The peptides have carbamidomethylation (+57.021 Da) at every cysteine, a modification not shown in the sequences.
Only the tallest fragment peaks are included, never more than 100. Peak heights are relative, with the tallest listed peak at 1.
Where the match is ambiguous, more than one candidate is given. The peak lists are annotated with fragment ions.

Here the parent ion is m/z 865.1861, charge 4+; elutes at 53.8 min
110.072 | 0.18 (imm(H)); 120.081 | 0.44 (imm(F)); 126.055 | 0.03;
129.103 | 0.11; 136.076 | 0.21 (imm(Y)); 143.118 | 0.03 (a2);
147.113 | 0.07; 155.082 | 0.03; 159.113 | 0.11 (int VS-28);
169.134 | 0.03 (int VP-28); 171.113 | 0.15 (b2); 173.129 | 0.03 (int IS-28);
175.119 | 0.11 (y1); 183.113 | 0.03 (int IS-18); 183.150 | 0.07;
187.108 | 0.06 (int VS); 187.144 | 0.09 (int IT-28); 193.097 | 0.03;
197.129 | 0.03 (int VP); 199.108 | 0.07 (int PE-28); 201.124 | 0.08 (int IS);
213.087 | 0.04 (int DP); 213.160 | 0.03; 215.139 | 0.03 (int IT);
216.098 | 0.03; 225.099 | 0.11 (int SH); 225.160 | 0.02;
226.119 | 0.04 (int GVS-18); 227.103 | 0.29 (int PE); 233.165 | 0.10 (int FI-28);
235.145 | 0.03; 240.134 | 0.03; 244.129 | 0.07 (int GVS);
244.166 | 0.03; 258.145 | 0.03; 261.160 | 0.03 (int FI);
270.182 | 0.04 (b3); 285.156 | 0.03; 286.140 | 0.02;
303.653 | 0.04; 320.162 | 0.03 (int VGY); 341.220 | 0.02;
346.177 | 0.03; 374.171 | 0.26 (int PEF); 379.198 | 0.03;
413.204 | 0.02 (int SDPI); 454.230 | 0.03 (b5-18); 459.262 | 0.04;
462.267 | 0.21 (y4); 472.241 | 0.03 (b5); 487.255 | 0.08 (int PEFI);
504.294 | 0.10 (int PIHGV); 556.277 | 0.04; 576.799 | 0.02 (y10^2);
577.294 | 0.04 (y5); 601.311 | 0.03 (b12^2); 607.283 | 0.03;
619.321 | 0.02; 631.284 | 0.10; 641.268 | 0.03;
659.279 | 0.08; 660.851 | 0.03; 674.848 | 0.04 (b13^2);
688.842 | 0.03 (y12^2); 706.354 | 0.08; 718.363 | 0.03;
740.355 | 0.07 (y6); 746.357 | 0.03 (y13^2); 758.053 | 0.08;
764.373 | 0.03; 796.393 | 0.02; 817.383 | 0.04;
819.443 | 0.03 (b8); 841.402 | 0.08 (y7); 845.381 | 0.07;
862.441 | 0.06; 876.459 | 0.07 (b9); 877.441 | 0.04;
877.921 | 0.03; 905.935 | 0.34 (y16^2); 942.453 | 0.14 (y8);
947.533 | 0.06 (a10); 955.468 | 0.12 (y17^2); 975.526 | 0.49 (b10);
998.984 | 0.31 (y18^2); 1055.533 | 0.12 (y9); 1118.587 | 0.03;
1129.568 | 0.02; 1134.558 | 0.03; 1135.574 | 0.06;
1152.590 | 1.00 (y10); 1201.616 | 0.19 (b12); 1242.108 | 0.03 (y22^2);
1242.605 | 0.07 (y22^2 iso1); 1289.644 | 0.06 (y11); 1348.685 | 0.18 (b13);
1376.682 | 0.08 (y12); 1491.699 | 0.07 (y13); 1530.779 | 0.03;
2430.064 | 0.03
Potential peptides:
1. LGVSDPIHGVPEFISVGYVDSHPITTYDSVTR (prob. 0.99)
Mods: none
Molecular formula: C156H237N39O50
Precursor error: -1.4 ppm
Explained intensity: 79%
Bond coverage: 22 of 31
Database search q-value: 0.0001
From protein: Major histocompatibility complex class I-related protein 1 (MR1, Q95460)
Organism: Homo sapiens
Precursor neutral mass: 3456.715 Da

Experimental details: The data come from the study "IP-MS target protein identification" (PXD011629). Experimental condition: material: SDS-PAGE gel band of immunoprecipitate; treatment: immunoprecipitation with monoclonal antibody; extract: antibody pull-down, in-gel digest. Enzyme used for proteolysis: trypsin. Fragment ions were generated by HCD.